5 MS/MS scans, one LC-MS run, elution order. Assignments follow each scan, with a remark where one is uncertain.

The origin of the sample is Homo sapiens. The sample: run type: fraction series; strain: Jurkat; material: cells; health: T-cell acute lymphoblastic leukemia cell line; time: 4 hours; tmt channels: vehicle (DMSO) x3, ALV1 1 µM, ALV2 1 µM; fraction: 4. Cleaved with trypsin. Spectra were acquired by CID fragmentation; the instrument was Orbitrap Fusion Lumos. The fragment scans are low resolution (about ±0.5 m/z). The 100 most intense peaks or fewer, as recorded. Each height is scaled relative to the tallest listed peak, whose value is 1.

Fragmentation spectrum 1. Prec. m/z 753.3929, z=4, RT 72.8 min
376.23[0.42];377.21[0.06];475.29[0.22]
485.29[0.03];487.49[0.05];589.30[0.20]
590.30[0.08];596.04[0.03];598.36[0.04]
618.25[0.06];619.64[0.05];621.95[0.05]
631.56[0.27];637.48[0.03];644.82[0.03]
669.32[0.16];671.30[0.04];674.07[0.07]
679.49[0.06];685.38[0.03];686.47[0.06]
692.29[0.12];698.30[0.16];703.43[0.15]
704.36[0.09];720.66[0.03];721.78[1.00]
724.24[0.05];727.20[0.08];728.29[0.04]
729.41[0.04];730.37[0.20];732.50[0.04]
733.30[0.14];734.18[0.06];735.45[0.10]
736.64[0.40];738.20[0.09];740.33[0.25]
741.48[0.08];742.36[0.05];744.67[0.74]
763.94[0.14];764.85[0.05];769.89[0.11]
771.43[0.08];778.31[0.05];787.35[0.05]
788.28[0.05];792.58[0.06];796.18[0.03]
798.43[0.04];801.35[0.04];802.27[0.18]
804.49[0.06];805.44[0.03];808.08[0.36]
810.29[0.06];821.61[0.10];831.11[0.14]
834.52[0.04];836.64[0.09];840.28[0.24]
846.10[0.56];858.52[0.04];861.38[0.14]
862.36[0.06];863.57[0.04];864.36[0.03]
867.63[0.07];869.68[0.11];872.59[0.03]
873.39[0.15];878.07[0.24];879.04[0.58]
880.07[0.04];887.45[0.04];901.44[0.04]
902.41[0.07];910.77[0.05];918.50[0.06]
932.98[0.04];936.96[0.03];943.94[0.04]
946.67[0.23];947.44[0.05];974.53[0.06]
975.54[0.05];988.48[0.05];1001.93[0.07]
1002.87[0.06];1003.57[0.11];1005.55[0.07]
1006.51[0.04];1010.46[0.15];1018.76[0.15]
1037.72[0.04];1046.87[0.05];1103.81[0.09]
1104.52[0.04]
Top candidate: (tmt)-EQMDQISESNHLIHLSNTNNVK(tmt) picked at isotope +1 - fairly confident
Stretches of unproven order: E1-M3, S7-L12
Fragment ions:
ion	m/z
y1+	376.23
y2+	475.29
y3+	589.30
y4+	703.43
y5+	804.49
y6+	918.50
y7+	1005.55
y16++	1018.76
b3+	618.25
b4+	733.30
b5+	861.38
b6+	974.53
b12++	821.61
b13++	878.07
b14++	946.67
b14+++	631.56
b16+++	698.30
b17++	1103.81
b18+++	769.89
b19+++	808.08
b20+++	846.10
b21+++	879.04
y1+ M+1	377.21
y4+ M+1	704.36
b4+ M+1	734.18
y5+ M+1	805.44
b5+ M+1	862.36
y7+ M+1	1006.51

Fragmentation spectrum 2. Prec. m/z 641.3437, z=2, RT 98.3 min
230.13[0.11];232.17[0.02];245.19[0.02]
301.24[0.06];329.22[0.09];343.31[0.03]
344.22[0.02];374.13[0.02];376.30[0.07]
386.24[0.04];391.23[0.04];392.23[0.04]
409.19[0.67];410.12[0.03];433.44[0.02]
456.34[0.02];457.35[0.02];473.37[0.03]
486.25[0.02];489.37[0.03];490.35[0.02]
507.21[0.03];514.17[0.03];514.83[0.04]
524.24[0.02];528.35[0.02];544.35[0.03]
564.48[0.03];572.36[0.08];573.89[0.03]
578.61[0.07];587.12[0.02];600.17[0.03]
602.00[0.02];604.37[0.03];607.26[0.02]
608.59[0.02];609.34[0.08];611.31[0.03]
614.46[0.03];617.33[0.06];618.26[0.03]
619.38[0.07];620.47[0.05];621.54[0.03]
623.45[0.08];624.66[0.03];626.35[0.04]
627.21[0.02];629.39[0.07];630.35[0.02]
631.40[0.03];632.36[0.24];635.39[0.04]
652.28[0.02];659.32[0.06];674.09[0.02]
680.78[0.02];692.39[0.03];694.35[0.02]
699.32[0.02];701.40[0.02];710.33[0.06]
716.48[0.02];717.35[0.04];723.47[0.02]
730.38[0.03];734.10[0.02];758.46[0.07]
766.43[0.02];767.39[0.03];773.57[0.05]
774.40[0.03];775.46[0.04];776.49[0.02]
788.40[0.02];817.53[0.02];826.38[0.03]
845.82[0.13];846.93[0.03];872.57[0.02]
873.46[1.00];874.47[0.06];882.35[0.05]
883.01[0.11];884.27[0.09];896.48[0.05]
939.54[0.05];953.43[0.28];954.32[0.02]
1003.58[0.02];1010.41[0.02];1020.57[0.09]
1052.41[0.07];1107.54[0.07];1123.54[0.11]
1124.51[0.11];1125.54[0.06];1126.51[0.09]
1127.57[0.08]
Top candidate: (tmt)-VGWSVDFSR - confident
Stretches of unproven order: none
Fragment ions:
ion	m/z
y3+	409.19
y4+	524.24
y6+	710.33
y7+	896.48
y8+	953.43
b1+	329.22
b2+	386.24
b3+	572.36
b4+	659.32
b5+	758.46
b6+	873.46
b7+	1020.57
b8+	1107.54
y3-H2O+	391.23
y4-NH3+	507.21
y6-H2O+	692.39
a1+	301.24
a3+	544.35
a4+	631.40
prec-H2O++	632.36
y3+ M+1	410.12
b6+ M+1	874.47
y8+ M+1	954.32

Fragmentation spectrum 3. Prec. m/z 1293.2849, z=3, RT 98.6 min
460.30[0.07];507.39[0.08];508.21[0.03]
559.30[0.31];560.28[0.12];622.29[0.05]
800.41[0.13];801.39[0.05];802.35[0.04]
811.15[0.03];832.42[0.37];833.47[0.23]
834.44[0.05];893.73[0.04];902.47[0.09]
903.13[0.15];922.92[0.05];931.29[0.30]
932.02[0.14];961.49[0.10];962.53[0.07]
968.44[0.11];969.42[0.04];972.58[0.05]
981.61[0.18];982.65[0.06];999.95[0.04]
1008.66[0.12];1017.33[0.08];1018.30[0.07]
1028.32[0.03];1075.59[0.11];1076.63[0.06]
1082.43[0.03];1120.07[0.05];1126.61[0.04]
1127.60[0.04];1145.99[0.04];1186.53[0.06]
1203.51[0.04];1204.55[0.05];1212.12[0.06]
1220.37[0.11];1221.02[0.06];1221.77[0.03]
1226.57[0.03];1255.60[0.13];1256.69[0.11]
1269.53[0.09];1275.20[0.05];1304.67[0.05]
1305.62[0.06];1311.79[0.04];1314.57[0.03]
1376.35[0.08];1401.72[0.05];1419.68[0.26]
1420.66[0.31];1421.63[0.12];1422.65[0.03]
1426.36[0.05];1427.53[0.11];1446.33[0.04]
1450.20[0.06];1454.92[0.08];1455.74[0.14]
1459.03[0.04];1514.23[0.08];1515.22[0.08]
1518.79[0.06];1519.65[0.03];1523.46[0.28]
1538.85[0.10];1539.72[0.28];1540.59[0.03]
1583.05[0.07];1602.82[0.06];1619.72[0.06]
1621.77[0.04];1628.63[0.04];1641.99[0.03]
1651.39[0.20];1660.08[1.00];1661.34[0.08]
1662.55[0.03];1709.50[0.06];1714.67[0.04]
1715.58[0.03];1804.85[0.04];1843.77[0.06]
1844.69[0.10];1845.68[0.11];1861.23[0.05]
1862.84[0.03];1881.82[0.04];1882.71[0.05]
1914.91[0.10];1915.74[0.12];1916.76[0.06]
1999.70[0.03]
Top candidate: (tmt)-TEVPGSPAGTEGNC(cam)QEATGPSTVDTQNEPLDMK(tmt) picked at isotope +2 - tentative or (tmt)-TEVPGSPAGTEGN(deam)C(cam)QEATGPSTVDTQNEPLDMK(tmt) picked at isotope +1 - doubtful or (tmt)-TEVPGSPAGTEGNC(cam)Q(deam)EATGPSTVDTQNEPLDMK(tmt) picked at isotope +1 - doubtful
Fragment ions for the leading candidate:
ion	m/z
y2+	507.39
y3+	622.29
y5+	832.42
y6+	961.49
y7+	1075.59
y8+	1203.51
y9+	1304.67
y10+	1419.68
y11+	1518.79
y12+	1619.72
y14++	902.47
y15++	931.29
y16++	981.61
y24++	1426.36
y27++	1538.85
b2+	460.30
b3+	559.30
b6+	800.41
b8+	968.44
b10+	1126.61
b11+	1255.60
b15+	1714.67
b16+	1843.77
b17+	1914.91
y8-NH3+	1186.53
b18++ or y17-NH3++	1008.66
y2+ M+1	508.21
b3+ M+1	560.28
b6+ M+1	801.39
y5+ M+1	833.47
y6+ M+1	962.53
b8+ M+1	969.42
y7+ M+1	1076.63
b11+ M+1	1256.69
y11+ M+1	1519.65
b15+ M+1	1715.58
b17+ M+1	1915.74

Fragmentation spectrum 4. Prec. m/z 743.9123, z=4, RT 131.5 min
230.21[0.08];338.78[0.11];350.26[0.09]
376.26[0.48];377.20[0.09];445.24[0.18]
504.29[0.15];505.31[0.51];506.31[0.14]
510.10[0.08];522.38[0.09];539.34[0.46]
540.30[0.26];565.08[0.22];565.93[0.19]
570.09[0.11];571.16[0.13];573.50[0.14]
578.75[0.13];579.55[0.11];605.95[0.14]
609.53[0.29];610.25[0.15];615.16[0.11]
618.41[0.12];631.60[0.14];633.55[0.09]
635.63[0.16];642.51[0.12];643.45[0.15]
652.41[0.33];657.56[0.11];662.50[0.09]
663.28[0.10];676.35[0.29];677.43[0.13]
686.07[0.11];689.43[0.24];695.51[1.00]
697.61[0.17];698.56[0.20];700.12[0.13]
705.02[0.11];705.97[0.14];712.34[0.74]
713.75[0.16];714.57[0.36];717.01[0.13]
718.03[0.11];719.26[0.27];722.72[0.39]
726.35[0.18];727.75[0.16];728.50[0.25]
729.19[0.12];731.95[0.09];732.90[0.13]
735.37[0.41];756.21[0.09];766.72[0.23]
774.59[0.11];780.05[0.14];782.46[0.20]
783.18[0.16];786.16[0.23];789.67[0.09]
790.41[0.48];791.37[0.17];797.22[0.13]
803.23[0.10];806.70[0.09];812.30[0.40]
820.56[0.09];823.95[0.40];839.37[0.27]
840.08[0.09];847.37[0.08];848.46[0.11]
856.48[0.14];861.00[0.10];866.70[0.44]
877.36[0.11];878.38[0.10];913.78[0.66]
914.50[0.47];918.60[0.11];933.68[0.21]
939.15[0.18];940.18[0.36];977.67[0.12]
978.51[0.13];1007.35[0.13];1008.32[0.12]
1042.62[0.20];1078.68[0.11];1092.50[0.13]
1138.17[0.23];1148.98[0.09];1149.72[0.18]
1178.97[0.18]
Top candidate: (tmt)-LAERPYIIAGLHFDQEVNHYK(tmt) picked at isotope +1 - confident
Stretches of unproven order: L1-R4, P5-Y6, I7-G10, L11-H12, F13-D14, E16-V17
Fragment ions:
ion	m/z
y1+	376.26
y2+	539.34
y3+	676.35
y4+	790.41
y15++	1007.35
b4++	350.26
b10++	657.56
b12++	782.46
b14++	913.78
b15++	977.67
b15+++	652.41
y9++ or b11-H2O++	705.02
y1+ M+1	377.20
y3+ M+1	677.43
y4+ M+1	791.37

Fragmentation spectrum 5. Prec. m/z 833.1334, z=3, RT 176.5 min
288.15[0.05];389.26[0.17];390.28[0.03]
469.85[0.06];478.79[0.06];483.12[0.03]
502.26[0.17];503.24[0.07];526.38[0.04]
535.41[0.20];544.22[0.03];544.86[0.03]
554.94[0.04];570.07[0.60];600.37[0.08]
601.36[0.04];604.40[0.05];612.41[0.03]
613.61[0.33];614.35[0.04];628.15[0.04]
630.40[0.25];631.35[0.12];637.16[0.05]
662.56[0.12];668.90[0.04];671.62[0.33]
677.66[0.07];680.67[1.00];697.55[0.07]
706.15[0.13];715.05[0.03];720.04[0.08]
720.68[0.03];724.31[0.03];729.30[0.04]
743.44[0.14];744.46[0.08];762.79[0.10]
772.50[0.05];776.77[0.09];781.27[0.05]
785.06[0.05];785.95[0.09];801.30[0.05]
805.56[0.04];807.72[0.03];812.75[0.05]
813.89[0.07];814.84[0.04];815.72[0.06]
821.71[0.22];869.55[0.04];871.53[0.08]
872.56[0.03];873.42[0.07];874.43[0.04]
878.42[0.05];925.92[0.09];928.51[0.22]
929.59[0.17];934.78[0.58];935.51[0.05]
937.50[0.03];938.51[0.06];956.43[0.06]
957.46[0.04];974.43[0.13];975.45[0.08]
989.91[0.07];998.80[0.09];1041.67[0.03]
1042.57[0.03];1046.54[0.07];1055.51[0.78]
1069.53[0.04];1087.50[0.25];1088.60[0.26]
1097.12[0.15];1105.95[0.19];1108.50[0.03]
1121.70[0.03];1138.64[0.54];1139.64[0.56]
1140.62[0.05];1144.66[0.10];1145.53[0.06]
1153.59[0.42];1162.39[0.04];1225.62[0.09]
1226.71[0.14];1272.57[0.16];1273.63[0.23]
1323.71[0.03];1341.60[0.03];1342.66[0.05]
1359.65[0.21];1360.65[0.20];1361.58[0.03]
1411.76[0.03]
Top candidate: (tmt)-QLEN(deam)GTTLGQSPLGQIQLTIR - leaning or (tmt)-Q(deam)LENGTTLGQSPLGQIQLTIR - doubtful
Fragment ions for the leading candidate:
ion	m/z
y2+	288.15
y3+	389.26
y4+	502.26
y5+	630.40
y6+	743.44
y7+	871.53
y8+	928.51
y9+	1041.67
y10+	1138.64
y10++	570.07
y11+	1225.62
y11++	613.61
y13++	706.15
y14++	762.79
b3+	600.37
b5+	772.50
b6+	873.42
b7+	974.43
b8+	1087.50
b9+	1144.66
b10+	1272.57
b11+	1359.65
b11++	680.67
b14++	813.89
b16++	934.78
b17++	998.80
b18++	1055.51
b19++	1105.95
y5-H2O+	612.41
b7-H2O+	956.43
b8-H2O+	1069.53
b11-H2O+	1341.60
b11-NH3+	1342.66
b11-H2O++	671.62
b16-H2O++ or b16-NH3++	925.92
y3+ M+1	390.28
y4+ M+1	503.24
b3+ M+1	601.36
y5+ M+1	631.35
y6+ M+1	744.46
y7+ M+1	872.56
b6+ M+1	874.43
y8+ M+1	929.59
b7+ M+1	975.45
b9+ M+1	1145.53
b11+ M+1	1360.65